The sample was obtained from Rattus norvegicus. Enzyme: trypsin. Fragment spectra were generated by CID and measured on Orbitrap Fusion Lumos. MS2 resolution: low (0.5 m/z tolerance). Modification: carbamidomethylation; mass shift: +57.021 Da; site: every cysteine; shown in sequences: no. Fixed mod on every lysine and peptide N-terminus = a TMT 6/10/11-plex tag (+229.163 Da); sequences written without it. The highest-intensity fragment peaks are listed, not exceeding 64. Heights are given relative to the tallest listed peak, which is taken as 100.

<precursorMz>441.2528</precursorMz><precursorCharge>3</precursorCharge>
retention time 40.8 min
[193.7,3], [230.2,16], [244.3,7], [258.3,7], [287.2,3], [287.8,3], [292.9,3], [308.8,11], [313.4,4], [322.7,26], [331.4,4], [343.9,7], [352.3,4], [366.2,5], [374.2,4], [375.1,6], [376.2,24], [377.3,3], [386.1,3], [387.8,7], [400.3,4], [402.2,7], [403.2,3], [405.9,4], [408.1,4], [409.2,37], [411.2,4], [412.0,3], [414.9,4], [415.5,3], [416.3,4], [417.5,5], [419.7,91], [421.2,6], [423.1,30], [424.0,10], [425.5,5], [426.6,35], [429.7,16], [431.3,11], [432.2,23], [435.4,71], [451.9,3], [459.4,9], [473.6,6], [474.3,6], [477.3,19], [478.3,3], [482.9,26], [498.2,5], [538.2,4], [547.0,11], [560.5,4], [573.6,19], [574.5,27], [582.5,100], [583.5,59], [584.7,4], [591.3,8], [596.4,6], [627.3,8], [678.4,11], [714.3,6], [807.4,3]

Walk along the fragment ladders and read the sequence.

A neutral mass of 1320.737 Da follows from the precursor at m/z 441.2528 with charge 3+.

The y series goes from the C-terminus, and its starting value is water plus a proton (19.018):
y1 376.2: +357.2 = K(+229.16)
y2 477.3: +101.1 = T
y3 591.3: +114.0 = N
y4 678.4: +87.1 = S
y5 807.4: +129.0 = E
End of the y ladder to MH+: 514.3 = maybe E + R, or V + W, after taking off the terminal +229.16; order not shown

Sequence with mass gaps: {514.3}ESNTK.

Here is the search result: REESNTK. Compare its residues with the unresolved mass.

[TMT6plex]-RE weighs 514.307, for the gap of 514.3.
Total: 1320.740 Da calculated, 1320.737 Da from the precursor.

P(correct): 0.99
Ion assignments: 322.7 [b_3^2], 376.2 [y_1], 377.3 [y_1 iso1], 386.1 [b_1], 423.1 [b_5^2], 435.4 [parent-H2O^3], 459.4 [y_2-H2O], 477.3 [y_2], 478.3 [y_2 iso1], 591.3 [y_3], 627.3 [b_3-NH3], 678.4 [y_4], 807.4 [y_5]